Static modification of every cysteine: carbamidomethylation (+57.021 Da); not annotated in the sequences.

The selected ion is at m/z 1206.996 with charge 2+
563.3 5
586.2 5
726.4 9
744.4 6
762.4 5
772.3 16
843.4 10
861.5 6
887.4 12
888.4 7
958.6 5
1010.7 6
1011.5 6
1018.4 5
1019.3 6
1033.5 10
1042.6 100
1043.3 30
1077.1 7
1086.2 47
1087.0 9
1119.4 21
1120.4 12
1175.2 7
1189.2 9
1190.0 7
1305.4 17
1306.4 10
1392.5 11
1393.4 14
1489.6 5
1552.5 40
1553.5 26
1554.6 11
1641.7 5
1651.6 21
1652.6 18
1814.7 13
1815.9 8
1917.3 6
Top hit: EISPATYVCSGETMDGEM(ox)YEK (confidence 99%)
Modified residues: oxidation on M18; Chemical formula: C100H153N23O40S3; Intensity explained: 77%; Bond coverage: 13 of 20; Neutral mass: 2411.977 Da; Order taken from the database: E1-I2, P4-A5, G11-E12, G16-E17, M18-K21
Labelled peaks: 586.2 y4; 744.4 b7-18; 762.4 b7; 772.3 y6; 843.4 b8-18; 861.5 b8; 887.4 y7; 888.4 y7+i; 958.6 y16(2+); 1018.4 y8; 1033.5 y18-18(2+); 1042.6 y18(2+); 1077.1 y19-18(2+); 1086.2 y19(2+); 1119.4 y9; 1120.4 y9+i; 1305.4 y11; 1306.4 y11+i; 1392.5 y12; 1552.5 y13; 1553.5 y13+i; 1641.7 b15; 1651.6 y14; 1652.6 y14+i; 1814.7 y15; 1815.9 y15+i

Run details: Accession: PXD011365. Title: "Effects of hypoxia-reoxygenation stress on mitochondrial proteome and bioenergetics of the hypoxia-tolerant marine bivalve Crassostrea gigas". organism=Magallana gigas. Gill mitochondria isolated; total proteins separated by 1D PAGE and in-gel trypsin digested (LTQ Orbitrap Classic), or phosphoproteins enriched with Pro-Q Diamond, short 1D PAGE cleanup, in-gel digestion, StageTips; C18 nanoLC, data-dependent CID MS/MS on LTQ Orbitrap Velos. Recorded for this sample: material: gill mitochondria; extract: phosphoprotein-enriched mitochondrial proteins. Protein cleavage by trypsin. Expect fragment mass errors of up to 0.5 m/z.